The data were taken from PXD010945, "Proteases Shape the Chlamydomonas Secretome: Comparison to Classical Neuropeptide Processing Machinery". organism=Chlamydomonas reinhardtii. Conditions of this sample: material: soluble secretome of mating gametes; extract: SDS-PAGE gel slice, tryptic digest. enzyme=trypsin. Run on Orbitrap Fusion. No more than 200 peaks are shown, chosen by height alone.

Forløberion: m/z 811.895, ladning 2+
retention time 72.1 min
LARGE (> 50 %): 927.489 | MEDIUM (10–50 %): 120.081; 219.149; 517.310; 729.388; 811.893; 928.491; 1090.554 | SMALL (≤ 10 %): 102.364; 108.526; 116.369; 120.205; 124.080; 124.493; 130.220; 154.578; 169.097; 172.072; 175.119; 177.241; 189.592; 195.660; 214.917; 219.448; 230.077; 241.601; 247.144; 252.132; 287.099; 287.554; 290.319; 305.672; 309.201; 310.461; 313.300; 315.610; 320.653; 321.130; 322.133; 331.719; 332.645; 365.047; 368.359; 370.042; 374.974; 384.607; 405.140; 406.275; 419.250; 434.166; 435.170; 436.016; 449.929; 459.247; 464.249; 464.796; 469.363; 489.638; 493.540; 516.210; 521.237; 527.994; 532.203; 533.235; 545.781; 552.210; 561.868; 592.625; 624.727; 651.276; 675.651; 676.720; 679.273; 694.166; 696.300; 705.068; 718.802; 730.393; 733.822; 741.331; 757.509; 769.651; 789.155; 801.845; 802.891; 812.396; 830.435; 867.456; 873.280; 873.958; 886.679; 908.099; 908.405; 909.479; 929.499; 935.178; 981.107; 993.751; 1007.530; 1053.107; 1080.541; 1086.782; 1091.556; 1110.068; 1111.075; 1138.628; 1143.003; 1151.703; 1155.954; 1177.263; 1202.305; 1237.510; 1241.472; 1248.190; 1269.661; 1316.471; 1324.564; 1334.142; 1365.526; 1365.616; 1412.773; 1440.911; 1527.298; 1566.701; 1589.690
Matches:
1. VFGNDYPTPDGTAIR - 99%
Modified residues: none | Monoisotopic mass: 1621.7736 Da | Intensity explained: 49% | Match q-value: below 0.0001
Fragment assignments: 120.081 is imm F; 172.072 is internal GN; 175.119 is y1; 219.149 is a2; 230.077 is internal ND; 247.144 is b2; 287.099 is internal GND; 434.166 is internal FGND; 435.170 is internal FGND isotope; 464.249 is y9^2+; 516.210 is b5-17; 517.310 is y5; 533.235 is b5; 545.781 is y10^2+; 679.273 is b6-17; 696.300 is b6; 729.388 is y7; 730.393 is y7 isotope; 802.891 is precursor-18^2+; 811.893 is precursor^2+; 812.396 is precursor^2+ isotope; 830.435 is y8; 909.479 is y9-18; 927.489 is y9; 928.491 is y9 isotope; 929.499 is y9 2nd isotope; 1090.554 is y10; 1091.556 is y10 isotope